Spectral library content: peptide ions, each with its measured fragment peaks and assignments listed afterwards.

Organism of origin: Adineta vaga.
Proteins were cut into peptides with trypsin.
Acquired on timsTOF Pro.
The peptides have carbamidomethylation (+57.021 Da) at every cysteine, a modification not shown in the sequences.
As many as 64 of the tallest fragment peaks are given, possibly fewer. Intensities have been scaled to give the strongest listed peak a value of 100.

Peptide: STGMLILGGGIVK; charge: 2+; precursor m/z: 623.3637
228.0978 = 12% (b3-H2O)
246.1088 = 13% (b3)
257.1595 = 4% (y6-NH3²⁺)
272.1725 = 18%
277.1207 = 3%
285.1561 = 6% (internal LGGG)
301.1521 = 15%
334.1395 = 5%
349.1542 = 9% (a4)
359.1378 = 8% (b4-H2O)
370.2469 = 6%
377.1499 = 20% (b4)
384.2217 = 10%
390.2062 = 3%
398.2429 = 9%
403.2046 = 6% (internal TGML)
414.2349 = 9%
416.2863 = 6% (y4)
444.2301 = 4%
445.2099 = 3%
454.2137 = 5%
458.2402 = 5%
462.2390 = 5% (a5)
463.1833 = 12%
472.2239 = 16% (b5-H2O)
473.3114 = 8% (y5)
476.2796 = 3%
483.3322 = 7%
490.2352 = 15% (b5)
497.3103 = 9%
511.3272 = 7%
528.3264 = 3%
530.3300 = 66% (y6)
557.8039 = 3%
558.2671 = 3%
558.2972 = 4%
559.2871 = 27%
563.2872 = 4%
568.2925 = 3%
575.3254 = 11% (a6)
576.2663 = 9%
585.3076 = 8% (b6-H2O)
603.3195 = 10% (b6)
610.3965 = 5%
614.8632 = 4%
615.3196 = 3%
643.4150 = 100% (y7)
664.3348 = 11%
672.3695 = 34%
688.3736 = 7%
690.3755 = 3%
756.4991 = 99% (y8)
777.4211 = 4%
785.4518 = 28%
835.4400 = 6%
869.5844 = 53% (y9)
891.4656 = 14%
914.4954 = 23%
932.5214 = 3%
1000.6297 = 7% (y10)
1001.6144 = 3%
1003.5474 = 6%
1004.5486 = 16%
1057.6445 = 33% (y11)
Est. probability: 99%

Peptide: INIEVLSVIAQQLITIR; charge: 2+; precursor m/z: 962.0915
311.2014 = 6%
357.1815 = 7%
357.2372 = 5%
358.1856 = 8%
389.2540 = 18% (y3)
397.2835 = 10%
427.2732 = 7%
428.2491 = 6%
453.2302 = 8% (b4-NH3)
455.2881 = 9% (internal IEVL)
456.2411 = 29%
458.2503 = 6%
470.2623 = 47% (b4)
484.3349 = 5%
502.3305 = 17% (y4)
524.2993 = 5%
541.2771 = 5%
541.3350 = 10% (a5)
554.3103 = 5%
557.2960 = 5%
569.3336 = 58% (b5)
569.3677 = 5%
570.3300 = 26%
583.3403 = 11%
583.3537 = 6%
597.2999 = 5%
611.3402 = 5%
613.3312 = 5%
615.4153 = 20% (y5)
617.3308 = 5%
624.3721 = 10%
638.3527 = 11%
650.3984 = 7%
654.3911 = 6%
654.4073 = 5%
665.3923 = 8% (b6-NH3)
679.3726 = 5%
682.4154 = 18% (b6)
725.4340 = 5%
727.4485 = 8% (y13²⁺)
737.4196 = 27%
743.4771 = 14% (y6)
751.4330 = 23% (b7-H2O)
769.4553 = 11% (b7)
833.4865 = 6%
849.5239 = 6%
850.5048 = 21% (b8-H2O)
853.5296 = 7% (y7-H2O)
868.5146 = 5% (b8)
869.5298 = 6%
870.5206 = 5%
871.5330 = 37% (y7)
942.5715 = 57% (y8)
956.5734 = 8%
1035.6447 = 7%
1052.6335 = 5% (b10)
1055.6595 = 100% (y9)
1154.7321 = 21% (y10)
1159.1277 = 5%
1241.7534 = 20% (y11)
1242.7720 = 13%
1263.7133 = 6%
1354.8118 = 11%
1354.8390 = 7% (y12)
Est. probability: 99%

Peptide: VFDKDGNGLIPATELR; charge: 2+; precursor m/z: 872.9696
288.2022 = 5% (y2)
315.1302 = 20%
398.2072 = 5%
400.2177 = 9% (y3-NH3)
417.2502 = 10% (y3)
428.2142 = 12%
468.2994 = 4%
490.2683 = 9% (b4)
492.2496 = 5%
517.3414 = 6%
518.2970 = 5% (y4)
518.3332 = 7%
534.2141 = 5%
558.3267 = 5%
577.3454 = 9%
605.2960 = 17% (b5)
630.2877 = 16%
636.1942 = 4%
641.2914 = 6%
662.3101 = 4%
677.3018 = 5%
686.3847 = 100% (y6)
692.3857 = 15% (y13²⁺)
692.8702 = 6%
701.8828 = 9%
704.3883 = 8%
740.9011 = 7% (y14-H2O²⁺)
744.5025 = 9%
749.9000 = 15% (y14²⁺)
752.9015 = 6%
753.3850 = 5%
767.9235 = 15%
771.4393 = 7%
776.3595 = 15% (b7)
779.9664 = 7%
783.4051 = 5%
799.4686 = 27% (y7)
820.4588 = 5%
821.4579 = 13%
823.4352 = 6% (y15²⁺)
823.9343 = 14%
840.0451 = 5%
863.4893 = 7%
863.9593 = 17% (p-H2O²⁺)
864.9579 = 30%
866.7664 = 5%
874.8793 = 8%
875.4362 = 6%
875.4606 = 18%
875.4894 = 9%
875.5088 = 6%
912.5580 = 5% (y8)
913.5549 = 9%
946.4664 = 10% (b9)
969.5773 = 11% (y9)
970.5723 = 12% (y9+i)
1043.5361 = 6%
1059.5507 = 44% (b10)
1114.6506 = 20%
1116.6754 = 5%
1140.6426 = 16% (y11)
1201.6887 = 7%
1202.6671 = 12%
1255.6675 = 10% (y12)
Est. probability: 99%

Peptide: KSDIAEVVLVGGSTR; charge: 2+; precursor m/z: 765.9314
316.1486 = 9% (internal SDI)
331.1627 = 16% (b3)
363.2052 = 4%
383.1933 = 4%
387.1854 = 4% (internal SDIA)
398.2447 = 7%
399.2260 = 5% (internal AEVV)
402.1982 = 7%
416.2513 = 22% (a4)
420.2230 = 14% (y4)
421.2187 = 4%
426.2382 = 11% (b4-H2O)
430.2302 = 5%
444.2468 = 34% (b4)
460.2141 = 4% (y5-NH3)
473.1962 = 3%
477.2428 = 68% (y5)
487.2895 = 12% (a5)
497.2758 = 7% (b5-H2O)
515.2815 = 29% (b5)
516.2285 = 5%
541.2749 = 4%
559.2809 = 5% (y6-NH3)
576.3101 = 53% (y6)
577.2845 = 4%
592.7795 = 7%
598.3198 = 3%
616.3345 = 6%
626.3078 = 6% (b6-H2O)
644.3242 = 44% (b6)
673.3729 = 4%
689.3947 = 100% (y7)
698.3666 = 4%
709.3668 = 8%
714.3616 = 7%
715.4000 = 20% (a7)
718.3789 = 4%
725.3857 = 12% (b7-H2O)
726.3770 = 8%
743.3932 = 64% (b7)
743.9127 = 4%
748.3911 = 4%
748.4210 = 5%
756.9226 = 29% (p-H2O²⁺)
757.4246 = 43% (p-H2O²⁺+i)
757.8706 = 5%
758.8577 = 6%
788.4619 = 92% (y8)
797.4466 = 4%
805.4062 = 5%
842.4604 = 45% (b8)
856.4792 = 5%
887.5300 = 77% (y9)
914.4109 = 4%
955.5449 = 35% (b9)
1016.5729 = 65% (y10)
1054.6090 = 19% (b10)
1087.6082 = 78% (y11)
1114.5206 = 4%
1175.5837 = 3%
1200.6936 = 28% (y12)
1315.7286 = 5% (y13)
1316.7223 = 11%
1402.7528 = 12% (y14)
Est. probability: 99%